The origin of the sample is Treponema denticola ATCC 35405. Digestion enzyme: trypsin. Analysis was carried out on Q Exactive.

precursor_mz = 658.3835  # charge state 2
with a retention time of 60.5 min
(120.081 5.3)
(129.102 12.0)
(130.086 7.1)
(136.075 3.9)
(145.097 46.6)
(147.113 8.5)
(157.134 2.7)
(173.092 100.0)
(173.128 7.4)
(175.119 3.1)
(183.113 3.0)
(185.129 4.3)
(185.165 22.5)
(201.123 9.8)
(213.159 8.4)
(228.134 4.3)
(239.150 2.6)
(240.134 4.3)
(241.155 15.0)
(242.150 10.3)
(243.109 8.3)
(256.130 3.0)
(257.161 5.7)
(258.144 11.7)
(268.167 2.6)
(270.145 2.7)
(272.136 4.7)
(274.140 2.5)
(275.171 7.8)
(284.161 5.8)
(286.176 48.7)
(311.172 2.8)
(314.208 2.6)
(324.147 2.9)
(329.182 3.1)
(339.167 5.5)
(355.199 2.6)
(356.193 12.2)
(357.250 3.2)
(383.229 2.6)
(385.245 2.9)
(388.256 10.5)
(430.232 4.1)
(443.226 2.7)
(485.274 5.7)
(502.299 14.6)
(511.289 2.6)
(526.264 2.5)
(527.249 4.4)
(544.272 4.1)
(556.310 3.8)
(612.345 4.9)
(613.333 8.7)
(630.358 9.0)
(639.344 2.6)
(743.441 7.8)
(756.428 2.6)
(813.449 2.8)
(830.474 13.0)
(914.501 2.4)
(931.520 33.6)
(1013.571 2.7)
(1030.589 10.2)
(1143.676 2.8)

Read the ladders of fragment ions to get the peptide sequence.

The precursor is at m/z 658.3835, its charge is 2+, and its neutral mass is 1314.752 Da.

Here is the y series, read from the C-terminus and starting from water plus a proton (19.018):
y1 147.113: +128.095 = K
y2 275.171: +128.058 = Q
y3 388.256: +113.085 = L/I
y4 502.299: +114.043 = N
y5 630.358: +128.059 = Q
y6 743.441: +113.083 = L/I
y7 830.474: +87.033 = S
y8 931.520: +101.046 = T
y9 1030.589: +99.069 = V
y10 1143.676: +113.087 = L/I
Remainder from the last y ion to MH+: 172.08 = a gap that fits A + T (order open)

b ladder, starting at 1.007 for a proton, read from the N-terminus:
b2 173.092: +172.085 = a gap that fits A + T (order open)
b3 286.176: +113.084 = L/I
b4 385.245: +99.069 = V

These steps get as far as (172.085 Da)LVTSLQNLQK, leaving the gaps open. Mass does not tell L from I, so L stands for either.

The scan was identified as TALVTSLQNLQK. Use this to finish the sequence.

172.085 Da is TA, whose residues add up to 172.085.
Whole peptide: calculated 1314.751 Da, measured 1314.752.

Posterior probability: 99%
Assignments: 173.092 [b2], 286.176 [b3], 145.097 [a2], 931.520 [y8], 185.165 [int. LV-CO], 502.299 [y4], 830.474 [y7], 356.193 [int. LQN], 129.102 [y1-H2O], 258.144 [y2-NH3], 388.256 [y3], 242.150 [int. LQ], 1030.589 [y9], 201.123 [int. VT], 630.358 [y5], 613.333 [y5-NH3], 147.113 [y1], 213.159 [int. LV], 243.109 [int. QN], 743.441 [y6], 275.171 [y2], 173.128 [int. VT-CO], 130.086 [y1-NH3], 257.161 [y2-H2O], 485.274 [y4-NH3], 185.129 [int. AL], 228.134 [int. NL], 430.232 [int. TSLQ], 357.250 [a4], 329.182 [int. SLQ], 183.113 [int. VT-H2O], 385.245 [b4], 1143.676 [y10], 311.172 [int. SLQ-H2O], 813.449 [y7-NH3], 443.226 [int. SLQN], 1013.571 [y9-NH3], 157.134 [int. AL-CO], 314.208 [int. LVT], 268.167 [b3-H2O], 914.501 [y8-NH3]